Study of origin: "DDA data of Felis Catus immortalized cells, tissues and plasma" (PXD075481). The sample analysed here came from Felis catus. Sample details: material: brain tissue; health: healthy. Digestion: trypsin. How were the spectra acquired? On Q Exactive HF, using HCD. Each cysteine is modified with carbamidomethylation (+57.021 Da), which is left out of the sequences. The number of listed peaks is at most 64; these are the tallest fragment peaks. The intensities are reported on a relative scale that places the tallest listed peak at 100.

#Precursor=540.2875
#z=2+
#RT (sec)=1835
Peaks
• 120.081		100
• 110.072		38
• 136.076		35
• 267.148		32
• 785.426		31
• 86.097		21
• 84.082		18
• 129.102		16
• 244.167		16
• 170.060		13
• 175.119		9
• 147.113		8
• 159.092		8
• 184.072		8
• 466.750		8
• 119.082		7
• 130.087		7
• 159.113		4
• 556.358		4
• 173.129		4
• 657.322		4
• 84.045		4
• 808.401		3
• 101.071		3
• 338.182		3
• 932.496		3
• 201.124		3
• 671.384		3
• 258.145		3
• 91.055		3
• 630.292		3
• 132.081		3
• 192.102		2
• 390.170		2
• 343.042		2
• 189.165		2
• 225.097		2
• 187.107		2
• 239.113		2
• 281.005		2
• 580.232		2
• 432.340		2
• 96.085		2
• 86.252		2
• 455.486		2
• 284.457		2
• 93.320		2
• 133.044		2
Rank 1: FFGGDRGVPK (confidence 0.99)
Modified residues: none
Formula: C50H74N14O13
Calculated mass: 1078.5560 Da
Cleavages seen: 6 of 9
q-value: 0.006
Neutral mass: 1078.560 Da
Fragment matches: imm. K-NH3 (84.082) | imm. F (120.081) | y1-H2O+ (129.102) | y1-NH3+ (130.087) | y1+ (147.113) | y2+ (244.167) | a2+ (267.148) | y9++ (466.750) | y5+ (556.358) | y6+ (671.384) | y8+ (785.426) | y9+ (932.496)